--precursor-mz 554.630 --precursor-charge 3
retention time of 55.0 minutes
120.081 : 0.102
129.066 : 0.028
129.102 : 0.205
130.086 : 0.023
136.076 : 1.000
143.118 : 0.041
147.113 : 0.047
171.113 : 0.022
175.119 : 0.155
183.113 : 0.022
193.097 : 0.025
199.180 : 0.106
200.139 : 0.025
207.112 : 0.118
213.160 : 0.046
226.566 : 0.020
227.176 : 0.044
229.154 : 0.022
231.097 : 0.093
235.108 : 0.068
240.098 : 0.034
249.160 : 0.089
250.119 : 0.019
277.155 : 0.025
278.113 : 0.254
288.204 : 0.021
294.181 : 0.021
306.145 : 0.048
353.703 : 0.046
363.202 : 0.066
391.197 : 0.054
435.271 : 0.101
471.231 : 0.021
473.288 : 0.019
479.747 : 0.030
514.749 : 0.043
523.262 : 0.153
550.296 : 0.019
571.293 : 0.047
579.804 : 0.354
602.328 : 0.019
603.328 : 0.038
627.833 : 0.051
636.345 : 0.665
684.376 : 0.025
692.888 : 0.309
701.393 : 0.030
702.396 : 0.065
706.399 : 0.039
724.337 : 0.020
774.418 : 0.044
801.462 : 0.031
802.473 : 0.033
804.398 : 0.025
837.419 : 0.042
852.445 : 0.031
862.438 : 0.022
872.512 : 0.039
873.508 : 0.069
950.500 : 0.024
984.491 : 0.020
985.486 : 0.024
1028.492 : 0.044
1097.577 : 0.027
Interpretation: GGYIIISHDRDFLR
Confidence: very high
Theoretical neutral mass: 1660.8685 Da
Bond coverage: 11 of 13
Neutral mass: 1660.868 Da
Order not fixed by the main ion series: H8-D9
Marked peaks:
120.08  imm F
136.08  imm Y
175.12  y1
199.18  int II-CO
227.18  int II
249.16  int YI-CO
250.12  a3
277.16  int YI
278.11  b3
288.20  y2
353.70  y5^2+
363.20  a4
391.20  b4
435.27  y3
471.23  y7-NH3^2+
479.75  y7^2+
514.75  y8-NH3^2+
523.26  y8^2+
550.30  y4
571.29  y9-NH3^2+
579.80  y9^2+
627.83  y10-NH3^2+
636.35  y10^2+
684.38  y11-NH3^2+
692.89  y11^2+
706.40  y5
774.42  y12^2+
804.40  y6-NH3
1028.49  y8-NH3

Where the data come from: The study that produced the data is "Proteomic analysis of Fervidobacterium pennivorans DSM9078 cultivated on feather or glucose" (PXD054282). The sample originates from Fervidobacterium pennivorans DSM 9078. The study asks which enzymes the thermophilic anaerobe Fervidobacterium pennivorans DSM 9078 uses to degrade chicken feather keratin. Cells were grown with feather or glucose as the sole carbon source, and both the cellular proteome and the exoproteome were analysed by label-free shotgun proteomics. Conditions of this sample: strain: DSM 9078; genome: CP003260. The peptides result from digestion with trypsin. Source instrument: Orbitrap Exploris 480.